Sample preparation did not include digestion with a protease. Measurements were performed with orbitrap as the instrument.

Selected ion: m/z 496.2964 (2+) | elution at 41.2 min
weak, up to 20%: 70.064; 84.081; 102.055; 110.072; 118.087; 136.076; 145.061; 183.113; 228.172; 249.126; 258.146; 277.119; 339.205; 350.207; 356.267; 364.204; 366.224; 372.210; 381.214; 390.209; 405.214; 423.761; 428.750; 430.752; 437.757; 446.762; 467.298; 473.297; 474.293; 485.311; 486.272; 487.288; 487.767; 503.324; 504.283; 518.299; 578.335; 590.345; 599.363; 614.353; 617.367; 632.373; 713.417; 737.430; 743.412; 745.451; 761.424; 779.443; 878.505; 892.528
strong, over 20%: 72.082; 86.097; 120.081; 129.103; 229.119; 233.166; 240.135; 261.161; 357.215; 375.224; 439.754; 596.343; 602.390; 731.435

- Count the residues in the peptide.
  The peptide is 8 residues long.

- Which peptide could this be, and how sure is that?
  LFEKVKEV - 0.99

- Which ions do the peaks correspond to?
  72.082	V immonium
84.081	K-NH3 immonium
86.097	L/I immonium
102.055	E immonium
118.087	y1
120.081	F immonium
228.172	int(KV)
229.119	y2-H2O
233.166	a2
240.135	int(EK-H2O)
249.126	int(FE-CO)
258.146	int(EK)
261.161	b2
277.119	int(FE)
356.267	int(KVK)
357.215	y3-H2O
366.224	y6++
375.224	y3
390.209	b3
405.214	int(FEK)
428.750	b7-H2O++
430.752	y7-H2O++
437.757	b7++
439.754	y7++
474.293	y4
485.311	int(EKVK)
487.288	parent-H2O++
504.283	int(FEKV)
518.299	b4
599.363	b5-H2O
602.390	y5
617.367	b5
713.417	y6-H2O
731.435	y6
878.505	y7